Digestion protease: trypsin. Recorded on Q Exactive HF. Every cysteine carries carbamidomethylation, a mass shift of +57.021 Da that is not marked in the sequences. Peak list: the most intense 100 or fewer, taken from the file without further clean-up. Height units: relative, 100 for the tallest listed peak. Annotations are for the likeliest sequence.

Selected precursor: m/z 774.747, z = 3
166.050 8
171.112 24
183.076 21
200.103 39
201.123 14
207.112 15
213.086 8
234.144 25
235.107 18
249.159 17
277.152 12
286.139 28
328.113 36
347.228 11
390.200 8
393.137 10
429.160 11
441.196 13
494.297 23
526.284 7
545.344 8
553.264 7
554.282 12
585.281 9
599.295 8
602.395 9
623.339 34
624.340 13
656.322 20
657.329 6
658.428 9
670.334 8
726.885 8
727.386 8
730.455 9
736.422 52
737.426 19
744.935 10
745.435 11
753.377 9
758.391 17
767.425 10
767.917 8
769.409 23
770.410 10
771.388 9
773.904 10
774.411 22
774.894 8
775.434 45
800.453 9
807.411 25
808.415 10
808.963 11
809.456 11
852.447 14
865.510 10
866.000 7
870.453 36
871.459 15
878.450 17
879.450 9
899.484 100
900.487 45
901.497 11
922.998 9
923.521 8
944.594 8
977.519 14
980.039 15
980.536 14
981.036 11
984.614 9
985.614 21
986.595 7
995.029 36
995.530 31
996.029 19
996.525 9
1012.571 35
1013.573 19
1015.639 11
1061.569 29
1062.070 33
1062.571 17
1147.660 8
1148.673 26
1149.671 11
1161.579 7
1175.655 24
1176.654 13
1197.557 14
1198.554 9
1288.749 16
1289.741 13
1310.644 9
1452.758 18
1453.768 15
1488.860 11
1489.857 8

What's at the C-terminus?
K, that is, lysine.

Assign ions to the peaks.
y2 +SK: 234.144
y3 +L: 347.228
y4 +F: 494.297
y5 +E: 623.339
y6 +L: 736.422
y7 +Y: 899.484
y8 +L: 1012.571
y12: 1452.758
y12^2: 726.885
b2 +AV: 171.112
b6: 585.281
b7 +A: 656.322
b8 +L: 769.409
b9 +T: 870.453
b12 +PDD: 1197.557
b13 +L: 1310.644
b9-H2O: 852.447
internal VGE: 286.139
internal PDD: 328.113
internal LEF: 390.200
internal TPDD: 429.160
internal PDDL: 441.196
internal YLEF: 553.264
internal PDDLL: 554.282
y5+i: 624.340
b7+i: 657.329
y12^2+i: 727.386
y6+i: 737.426
b8+i: 770.410
b9+i: 871.459
y7+i: 900.487
y7+2i: 901.497
y8+i: 1013.573
b12+i: 1198.554
y12+i: 1453.768

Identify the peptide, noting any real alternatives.
- AVVGEEALTPDDLLYLEFLSK - 0.90

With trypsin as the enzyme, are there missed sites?
None present.

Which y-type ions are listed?
y2, y3, y4, y5, y6, y7, y8 and y12.

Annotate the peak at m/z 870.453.
The peak at m/z 870.453 belongs to b9, i.e. the first 9 residues (AVVGEEALT), charge 1+.

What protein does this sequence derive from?
Vacuolar proton pump subunit B (A0A7M7QG82), residues 422 to 442.